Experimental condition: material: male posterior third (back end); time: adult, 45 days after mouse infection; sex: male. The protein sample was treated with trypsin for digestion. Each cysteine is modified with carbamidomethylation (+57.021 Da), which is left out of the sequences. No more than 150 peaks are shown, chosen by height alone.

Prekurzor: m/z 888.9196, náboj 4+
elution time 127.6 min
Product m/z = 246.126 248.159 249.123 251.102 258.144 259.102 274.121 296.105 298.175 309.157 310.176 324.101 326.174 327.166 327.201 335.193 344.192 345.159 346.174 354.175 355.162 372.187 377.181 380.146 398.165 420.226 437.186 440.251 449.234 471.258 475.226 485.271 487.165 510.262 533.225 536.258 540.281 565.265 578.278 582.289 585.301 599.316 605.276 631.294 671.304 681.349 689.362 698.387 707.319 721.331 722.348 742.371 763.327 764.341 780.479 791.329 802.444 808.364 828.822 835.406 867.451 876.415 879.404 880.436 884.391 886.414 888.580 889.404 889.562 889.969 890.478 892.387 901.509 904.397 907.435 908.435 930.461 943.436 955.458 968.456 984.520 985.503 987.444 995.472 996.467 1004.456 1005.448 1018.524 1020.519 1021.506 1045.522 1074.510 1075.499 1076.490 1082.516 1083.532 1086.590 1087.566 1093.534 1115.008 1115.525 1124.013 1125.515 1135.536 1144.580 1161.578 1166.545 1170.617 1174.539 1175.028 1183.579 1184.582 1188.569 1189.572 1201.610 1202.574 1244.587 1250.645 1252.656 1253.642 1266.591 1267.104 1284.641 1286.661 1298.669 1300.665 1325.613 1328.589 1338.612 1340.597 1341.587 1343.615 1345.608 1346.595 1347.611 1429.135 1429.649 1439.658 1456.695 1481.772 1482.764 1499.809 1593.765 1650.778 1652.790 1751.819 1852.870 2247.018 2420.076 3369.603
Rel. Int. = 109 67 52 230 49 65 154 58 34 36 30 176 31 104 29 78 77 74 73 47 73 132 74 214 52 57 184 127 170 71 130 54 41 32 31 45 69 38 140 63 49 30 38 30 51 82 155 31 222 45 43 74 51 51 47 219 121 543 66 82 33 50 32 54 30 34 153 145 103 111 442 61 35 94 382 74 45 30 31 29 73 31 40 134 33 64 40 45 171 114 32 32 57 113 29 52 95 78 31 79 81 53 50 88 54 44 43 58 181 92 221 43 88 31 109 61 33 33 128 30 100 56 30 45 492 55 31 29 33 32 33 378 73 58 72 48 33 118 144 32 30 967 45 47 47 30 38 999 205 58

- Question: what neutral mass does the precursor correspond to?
  Result 3551.649 Da; calc: (m/z − 1.00728) × 4.

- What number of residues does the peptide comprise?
  31 residues long.

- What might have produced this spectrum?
    IGSNLNVYCLATPCHTTGHICYLVTEENSTK - high, 99%

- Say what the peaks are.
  {"248.159": "y2", "335.193": "y3", "449.234": "y4", "578.278": "y5", "707.319": "y6", "808.364": "y7", "907.435": "y8", "1020.519": "y9", "1183.579": "y10", "1343.615": "y11", "1456.695": "y12", "1593.765": "y13", "1650.778": "y14", "1751.819": "y15", "876.415": "y15++", "1852.870": "y16", "995.472": "y17++", "2247.018": "y19", "1124.013": "y19++", "1174.539": "y20++", "1266.591": "y22++", "258.144": "b3", "372.187": "b4", "485.271": "b5", "599.316": "b6", "698.387": "b7", "345.159": "y6-H2O++", "791.329": "y7-NH3", "1166.545": "y10-NH3", "1325.613": "y11-H2O", "1439.658": "y12-NH3", "1115.008": "y19-H2O++", "354.175": "b4-H2O", "355.162": "b4-NH3", "582.289": "b6-NH3", "681.349": "b7-NH3", "1004.456": "b9-NH3", "1188.569": "b11-NH3", "943.436": "b17-NH3++", "344.192": "a4", "246.126": "int(CL-CO)", "259.102": "int(GSN)", "274.121": "int(CL)", "296.105": "int(YC-CO)", "324.101": "int(YC)", "327.201": "int(LNV)", "377.181": "int(NVY)", "437.186": "int(YCL)", "908.435": "y8 iso1", "1184.582": "y10 iso1", "1189.572": "b11-NH3 iso1", "1267.104": "y22++ iso1"}

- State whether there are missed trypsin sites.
  Count: 0.

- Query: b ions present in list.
  b3, b4, b5, b6 and b7.

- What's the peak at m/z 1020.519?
  The peak at m/z 1020.519 comes from y9, that is, the last 9 residues (LVTEENSTK), charge 1+.

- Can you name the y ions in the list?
  y2, y3, y4, y5, y6, y7, y8, y9, y10, y11, y12, y13, y14, y15, y16, y17, y19, y20 and y22.